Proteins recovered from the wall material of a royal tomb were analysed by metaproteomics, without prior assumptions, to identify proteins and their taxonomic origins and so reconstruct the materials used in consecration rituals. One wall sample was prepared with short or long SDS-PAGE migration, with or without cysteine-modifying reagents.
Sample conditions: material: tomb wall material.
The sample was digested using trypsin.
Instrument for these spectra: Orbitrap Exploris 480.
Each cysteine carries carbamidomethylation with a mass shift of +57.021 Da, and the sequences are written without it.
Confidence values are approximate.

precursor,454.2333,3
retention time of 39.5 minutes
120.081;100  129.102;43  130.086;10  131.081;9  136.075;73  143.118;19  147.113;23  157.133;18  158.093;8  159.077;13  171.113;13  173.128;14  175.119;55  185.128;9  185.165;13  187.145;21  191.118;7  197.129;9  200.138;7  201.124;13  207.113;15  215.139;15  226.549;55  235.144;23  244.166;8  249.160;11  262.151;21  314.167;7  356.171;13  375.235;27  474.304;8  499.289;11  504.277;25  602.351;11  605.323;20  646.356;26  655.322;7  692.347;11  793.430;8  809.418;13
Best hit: FAHLDATTELSR, probability 0.99
Calculated mass: 1359.6783 Da; Precursor mass error: -0.2 ppm; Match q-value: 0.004; Neutral mass: 1359.678 Da; Specificity: one end was not made by the enzyme; Residues whose order the peaks leave open: F1-H3, L4-A6
Assigned peaks:
| m/z | ion |
|---|---|
| 120.081 | imm. F |
| 158.093 | y1-NH3 |
| 175.119 | y1 |
| 191.118 | a2 |
| 262.151 | y2 |
| 356.171 | b3 |
| 375.235 | y3 |
| 504.277 | y4 |
| 605.323 | y5 |
| 655.322 | b6 |